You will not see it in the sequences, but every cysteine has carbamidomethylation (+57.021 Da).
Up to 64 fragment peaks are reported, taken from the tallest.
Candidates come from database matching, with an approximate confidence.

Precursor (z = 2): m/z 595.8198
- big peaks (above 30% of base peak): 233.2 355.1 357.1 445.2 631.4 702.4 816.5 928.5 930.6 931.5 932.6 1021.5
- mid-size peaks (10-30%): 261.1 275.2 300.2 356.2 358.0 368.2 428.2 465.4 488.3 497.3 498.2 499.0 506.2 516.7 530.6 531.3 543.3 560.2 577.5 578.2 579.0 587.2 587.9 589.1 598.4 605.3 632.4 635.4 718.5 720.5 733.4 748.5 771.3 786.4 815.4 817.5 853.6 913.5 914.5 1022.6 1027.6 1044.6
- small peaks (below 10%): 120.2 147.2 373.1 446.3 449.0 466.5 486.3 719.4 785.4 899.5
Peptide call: FLNNAWGIQK
Match probability: 0.99
Modifications: none; Formula: C56H83N15O14; Monoisotopic mass: 1189.6244 Da; Precursor mass error: +0.5 ppm; Explained intensity: 34%; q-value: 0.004; Species: Homo sapiens; Neutral mass: 1189.625 Da; Specificity: one end was not made by the enzyme
What each peak is: y1 at 147.2, a2 at 233.2, b2 at 261.1, y2 at 275.2, y4 at 445.2, y4 isotope at 446.3, b5-NH3 at 543.3, y5 at 631.4, y6 at 702.4, b7-H2O at 785.4, b7-NH3 at 786.4, y7 at 816.5, y7 isotope at 817.5, b8-NH3 at 899.5, y8-NH3 at 913.5, y8-NH3 isotope at 914.5, y8 at 930.6, b9-NH3 at 1027.6, b9 at 1044.6

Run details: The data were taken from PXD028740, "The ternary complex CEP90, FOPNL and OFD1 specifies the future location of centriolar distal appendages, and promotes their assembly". In terms of species, the sample is from Homo sapiens. Digested with trypsin. Instrument used: Orbitrap Fusion. Fragmentation used: CID. Fragment m/z values are accurate only to about 0.5.